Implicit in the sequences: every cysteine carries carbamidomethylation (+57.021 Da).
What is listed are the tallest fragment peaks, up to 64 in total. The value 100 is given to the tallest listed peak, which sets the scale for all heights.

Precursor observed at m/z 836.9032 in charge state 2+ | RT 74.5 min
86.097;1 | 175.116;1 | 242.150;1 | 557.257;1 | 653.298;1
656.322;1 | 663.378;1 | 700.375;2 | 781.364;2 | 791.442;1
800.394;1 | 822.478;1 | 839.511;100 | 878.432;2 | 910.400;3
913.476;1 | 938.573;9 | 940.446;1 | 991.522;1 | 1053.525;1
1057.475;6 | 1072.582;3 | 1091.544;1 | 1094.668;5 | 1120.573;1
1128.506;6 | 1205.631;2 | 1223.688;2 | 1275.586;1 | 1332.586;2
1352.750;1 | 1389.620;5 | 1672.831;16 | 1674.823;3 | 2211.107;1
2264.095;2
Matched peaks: 175.116 [y1+]; 653.298 [y5+]; 781.364 [y6+]; 910.400 [y7+]; 1057.475 [y8+]; 1128.506 [y9+]; 1275.586 [y10+]; 1332.586 [y11+]; 1389.620 [y12+]; 86.097 [imm L/I]
Sequence: ALVGGFAFEQSNYNR - 99%
Modifications: none
Formula: C75H109N21O23
Theoretical neutral mass: 1671.8005 Da
Precursor mass error: -5.2 ppm
Neutral mass: 1671.792 Da
Order not fixed by the main ion series: A1-V3, S11-N14

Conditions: This one is from Pseudomonas fluorescens. Experimental condition: material: cells; medium: BHI broth; time: 24 h growth; extract: whole-cell lysate, tryptic digest. The digestion used trypsin. The instrument used was TripleTOF 6600.